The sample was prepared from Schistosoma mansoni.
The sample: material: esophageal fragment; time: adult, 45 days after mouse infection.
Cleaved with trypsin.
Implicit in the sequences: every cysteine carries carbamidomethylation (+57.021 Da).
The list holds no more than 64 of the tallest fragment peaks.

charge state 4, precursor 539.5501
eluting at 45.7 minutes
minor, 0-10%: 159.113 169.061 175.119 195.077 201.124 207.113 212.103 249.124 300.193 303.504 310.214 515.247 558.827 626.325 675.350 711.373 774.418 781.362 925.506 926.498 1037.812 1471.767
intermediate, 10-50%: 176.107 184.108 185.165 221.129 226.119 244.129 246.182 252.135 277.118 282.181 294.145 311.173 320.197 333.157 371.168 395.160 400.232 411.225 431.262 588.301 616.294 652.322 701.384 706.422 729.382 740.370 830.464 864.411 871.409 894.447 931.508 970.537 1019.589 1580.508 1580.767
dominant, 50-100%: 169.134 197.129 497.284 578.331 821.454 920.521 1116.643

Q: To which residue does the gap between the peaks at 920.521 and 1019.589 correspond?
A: The gap is 99.068, which matches valine (V), residue mass 99.068.

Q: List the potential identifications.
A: NPVITDKDGVPVVDKFGQVK (99%)

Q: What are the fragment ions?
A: 246.18 [y2+], 431.26 [y4+], 578.33 [y5+], 706.42 [y6+], 821.45 [y7+], 920.52 [y8+], 1019.59 [y9+], 1116.64 [y10+], 558.83 [y10++], 212.10 [b2+], 311.17 [b3+], 195.08 [b2-NH3+], 294.15 [b3-NH3+], 184.11 [a2+], 310.21 [internal PVI], 333.16 [internal FGQ], 411.23 [internal PVVD]
Probably co-isolated: VSLVYGQMNEPPGAR (3+), giving 175.12 [y1+], 300.19 [b3+], 400.23 [y4+], 497.28 [y5+], 626.33 [y6+], 740.37 [y7+], 871.41 [y8+]